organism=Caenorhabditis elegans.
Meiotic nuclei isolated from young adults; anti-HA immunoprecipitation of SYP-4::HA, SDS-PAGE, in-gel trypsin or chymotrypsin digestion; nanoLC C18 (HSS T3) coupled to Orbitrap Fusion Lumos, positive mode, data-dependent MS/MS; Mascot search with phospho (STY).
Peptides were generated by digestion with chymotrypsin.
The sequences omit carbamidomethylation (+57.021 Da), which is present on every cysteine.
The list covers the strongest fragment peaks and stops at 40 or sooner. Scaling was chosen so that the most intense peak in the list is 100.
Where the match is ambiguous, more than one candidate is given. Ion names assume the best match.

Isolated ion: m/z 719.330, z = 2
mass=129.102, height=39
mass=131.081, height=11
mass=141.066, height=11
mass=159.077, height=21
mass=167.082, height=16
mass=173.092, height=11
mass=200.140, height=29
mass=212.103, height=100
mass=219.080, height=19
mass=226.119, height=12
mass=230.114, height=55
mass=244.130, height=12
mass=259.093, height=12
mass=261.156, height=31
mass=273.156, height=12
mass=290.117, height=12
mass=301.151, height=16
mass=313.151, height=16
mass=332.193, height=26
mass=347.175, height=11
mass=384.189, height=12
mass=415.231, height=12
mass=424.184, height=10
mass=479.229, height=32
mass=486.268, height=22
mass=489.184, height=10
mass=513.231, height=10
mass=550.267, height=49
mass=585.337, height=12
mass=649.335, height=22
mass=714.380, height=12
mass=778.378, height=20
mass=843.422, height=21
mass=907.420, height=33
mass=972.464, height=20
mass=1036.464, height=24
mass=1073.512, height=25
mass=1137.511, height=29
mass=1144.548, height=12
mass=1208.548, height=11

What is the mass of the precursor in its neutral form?
Neutral mass = 2 × (m/z − 1.00728) = 1436.645 Da.

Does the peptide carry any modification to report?
Yes. The peptide carries the following: oxidation on M11.

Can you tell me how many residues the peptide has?
14 residues in total.

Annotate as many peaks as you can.
y2 (261.156), y3 (332.193), y4 (479.229), y5 (550.267), y6 (649.335), y7 (778.378), y8 (907.420), y9 (1036.464), y10 (1137.511), y11 (1208.548), b2 (159.077), b3 (230.114), b4 (301.151), y2-NH3 (244.130), y4-CH4SO (415.231), y5-CH4SO (486.268), y6-CH4SO (585.337), y7-CH4SO (714.380), y8-CH4SO (843.422), y9-CH4SO (972.464), y10-CH4SO (1073.512), y11-CH4SO (1144.548), b2-H2O (141.066), b3-H2O (212.103), b5-H2O (384.189), b6-H2O (513.231), a2 (131.081), a4 (273.156), int(AT) (173.092), int(AK) (200.140), int(AM(+15.99)) (219.080), int(EE) (259.093), int(AM(+15.99)A) (290.117), int(M(+15.99)AK) (347.175), int(TEEE) (489.184)

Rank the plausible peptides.
* ASAATEEEVAM(+15.99)AKN	99%

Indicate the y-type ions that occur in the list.
y2, y3, y4, y5, y6, y7, y8, y9, y10 and y11.